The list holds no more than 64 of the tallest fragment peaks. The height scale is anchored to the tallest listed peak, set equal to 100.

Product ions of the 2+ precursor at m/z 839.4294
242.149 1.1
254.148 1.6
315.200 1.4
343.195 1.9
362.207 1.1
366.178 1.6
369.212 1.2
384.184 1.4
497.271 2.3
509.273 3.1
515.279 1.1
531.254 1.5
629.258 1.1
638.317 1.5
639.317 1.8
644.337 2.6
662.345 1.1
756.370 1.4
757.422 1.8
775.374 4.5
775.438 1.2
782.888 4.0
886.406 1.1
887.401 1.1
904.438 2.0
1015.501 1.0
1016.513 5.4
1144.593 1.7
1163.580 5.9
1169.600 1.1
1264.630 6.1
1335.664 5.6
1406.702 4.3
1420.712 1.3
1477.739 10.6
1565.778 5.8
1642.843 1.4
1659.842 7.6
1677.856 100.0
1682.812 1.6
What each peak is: 509.27: y4+, 638.32: y5+, 775.37: y6+, 1016.51: y8+, 1163.58: y9+, 1264.63: y10+, 1335.66: y11+, 1406.70: y12+, 1477.74: y13+, 782.89: y14++, 343.20: b4+, 515.28: b6+, 662.35: b7+, 775.44: b8+, 1169.60: b11+, 886.41: y7-NH3+, 254.15: b3-H2O+, 497.27: b6-H2O+, 644.34: b7-H2O+, 757.42: b8-H2O+, 315.20: a4+, 1677.86: prec+, 362.21: int TFI
Call: ISAAATFIQHESFQK
ID confidence: 99%
Molecular formula: C76H116N20O23
Error: -4.7 ppm
Explained intensity: 83%
Source protein: Plakophilin-2 (Pkp2, Q9CQ73)
Protein positions: 328-342
Measured neutral mass: 1676.844 Da

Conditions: The biological material was derived from Mus musculus. Experimental condition: treatment: proximity-dependent biotinylation of Lima1 interactors; extract: anti-biotin antibody enrichment of biotinylated peptides. The peptides result from digestion with trypsin. MS used: timsTOF Pro. Charge deconvolution was applied to those fragments whose charge was readable.